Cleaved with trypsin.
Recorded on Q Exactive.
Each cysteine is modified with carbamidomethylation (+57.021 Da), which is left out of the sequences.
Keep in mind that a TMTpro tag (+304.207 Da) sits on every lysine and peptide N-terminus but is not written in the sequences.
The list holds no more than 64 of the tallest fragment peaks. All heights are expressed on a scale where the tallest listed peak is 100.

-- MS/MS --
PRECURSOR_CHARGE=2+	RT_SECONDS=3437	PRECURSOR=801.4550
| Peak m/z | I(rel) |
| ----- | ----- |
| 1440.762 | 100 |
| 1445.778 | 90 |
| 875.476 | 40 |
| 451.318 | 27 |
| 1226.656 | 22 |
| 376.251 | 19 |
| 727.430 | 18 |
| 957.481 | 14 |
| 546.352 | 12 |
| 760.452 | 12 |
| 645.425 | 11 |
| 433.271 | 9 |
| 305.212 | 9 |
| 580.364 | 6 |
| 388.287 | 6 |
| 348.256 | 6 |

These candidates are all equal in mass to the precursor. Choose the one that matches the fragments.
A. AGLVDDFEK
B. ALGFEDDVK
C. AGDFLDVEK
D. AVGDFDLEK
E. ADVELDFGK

Answer: A (AGLVDDFEK).

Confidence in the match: 99%
Peak assignments: 451.318 is y1, 580.364 is y2, 727.430 is y3, 957.481 is y5, 1226.656 is y8, 376.251 is b1, 433.271 is b2, 546.352 is b3, 645.425 is b4, 760.452 is b5, 875.476 is b6, 348.256 is a1, 305.212 is cleaved tag